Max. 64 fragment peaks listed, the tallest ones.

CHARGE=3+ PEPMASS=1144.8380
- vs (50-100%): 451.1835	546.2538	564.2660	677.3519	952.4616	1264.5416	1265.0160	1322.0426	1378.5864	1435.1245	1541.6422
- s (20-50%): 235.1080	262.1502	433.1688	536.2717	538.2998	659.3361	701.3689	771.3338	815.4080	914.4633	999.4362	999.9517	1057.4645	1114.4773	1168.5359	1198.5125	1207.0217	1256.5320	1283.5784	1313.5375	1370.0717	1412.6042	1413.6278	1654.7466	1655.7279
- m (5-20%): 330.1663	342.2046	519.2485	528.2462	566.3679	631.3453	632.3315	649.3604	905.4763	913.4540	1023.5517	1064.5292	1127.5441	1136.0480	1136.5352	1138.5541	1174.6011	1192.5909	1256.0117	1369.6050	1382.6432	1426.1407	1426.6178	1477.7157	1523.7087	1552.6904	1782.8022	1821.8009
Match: SFTDLLLDDGQDN(deam)NTQIEEDTDHNYYISR
Conf.: 0.60
Other candidates: SFTDLLLDDGQDNN(deam)TQIEEDTDHNYYISR 0.30; SFTDLLLDDGQDNNTQ(deam)IEEDTDHNYYISR 0.05
Protein match: Plexin domain-containing protein 2 (PLXDC2, Q6UX71) | Position in protein: 91-119 | Taxon: Homo sapiens
Ions assigned for the first candidate:
b2: 235.1080
y2: 262.1502
TDL internal: 330.1663
DLL internal: 342.2046
b4-H2O: 433.1688
b4: 451.1835
a5: 536.2717
y4: 538.2998
b5-H2O: 546.2538
b5: 564.2660
a6: 649.3604
b6-H2O: 659.3361
b6: 677.3519
y5: 701.3689
y12^2: 771.3338
y6: 815.4080
b8: 905.4763
y7: 952.4616
y16^2: 999.4362
y18^2: 1114.4773
y9: 1168.5359
y20-NH3^2: 1198.5125
y20^2: 1207.0217
y21-NH3^2: 1256.0117
y21^2: 1264.5416
y10: 1283.5784
y22-NH3^2: 1313.5375
y22^2: 1322.0426
y23-NH3^2: 1370.0717
y23^2: 1378.5864
y11: 1412.6042
y24-H2O^2: 1426.1407
y24-NH3^2: 1426.6178
y24^2: 1435.1245
y12: 1541.6422
y13: 1654.7466
y14: 1782.8022

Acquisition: Sample species: Homo sapiens. Sample details: material: lung tissue; clinical group: lung adenocarcinoma tumor; method: nanoLC-MS/MS, Q Exactive Plus, data-dependent, label-free. Digestion enzyme: trypsin. How were the ions fragmented? By HCD.